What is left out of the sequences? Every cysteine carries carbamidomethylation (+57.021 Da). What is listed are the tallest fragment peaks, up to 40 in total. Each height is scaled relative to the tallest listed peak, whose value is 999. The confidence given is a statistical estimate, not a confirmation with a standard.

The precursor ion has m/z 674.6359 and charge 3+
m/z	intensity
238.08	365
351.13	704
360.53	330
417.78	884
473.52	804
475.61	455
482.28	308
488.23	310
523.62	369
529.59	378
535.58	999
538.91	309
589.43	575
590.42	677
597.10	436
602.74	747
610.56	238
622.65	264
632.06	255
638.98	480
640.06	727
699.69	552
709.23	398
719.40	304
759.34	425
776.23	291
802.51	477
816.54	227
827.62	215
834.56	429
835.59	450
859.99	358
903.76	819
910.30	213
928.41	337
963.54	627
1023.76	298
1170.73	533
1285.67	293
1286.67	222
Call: ESSDSTHTTIEDEDTKAR
Confidence: 0.99
PTMs: none | Calculated monoisotopic mass: 2020.8821 Da | Error: +1.8 ppm | Matched intensity: 59% | Bonds covered: 13 of 17 | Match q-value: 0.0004 | Protein: Calcium/calmodulin-dependent protein kinase type II subunit beta (CAMK2B, Q3MHJ9) | Precursor neutral mass: 2020.886 Da
Fragment assignments:
- 360.53: y6 2+
- 417.78: y7 2+
- 475.61: y4
- 482.28: y8 2+
- 488.23: b5-H2O
- 535.58: y14 3+
- 538.91: y9 2+
- 589.43: y10 2+
- 590.42: y5
- 602.74: y16 3+
- 632.06: y17 3+
- 640.06: y11 2+
- 719.40: y6
- 759.34: y13 2+
- 802.51: y14 2+
- 827.62: b8-H2O
- 834.56: y7
- 859.99: y15 2+
- 903.76: y16 2+
- 963.54: y8
- 1285.67: b12-H2O
- 1286.67: b12-H2O M+1

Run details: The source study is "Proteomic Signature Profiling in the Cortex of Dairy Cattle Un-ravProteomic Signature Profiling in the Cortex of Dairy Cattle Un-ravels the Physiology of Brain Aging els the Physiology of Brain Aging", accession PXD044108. Sample source (organism): Bos taurus. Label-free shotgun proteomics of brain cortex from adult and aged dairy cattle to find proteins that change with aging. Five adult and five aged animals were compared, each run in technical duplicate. Sample conditions: material: brain cortex; health: healthy; treatment: aged (16-24 years). Digestion was done with trypsin. Data were collected with CID fragmentation on LTQ Orbitrap. Fragment masses are of low resolution, good to about 0.5 m/z.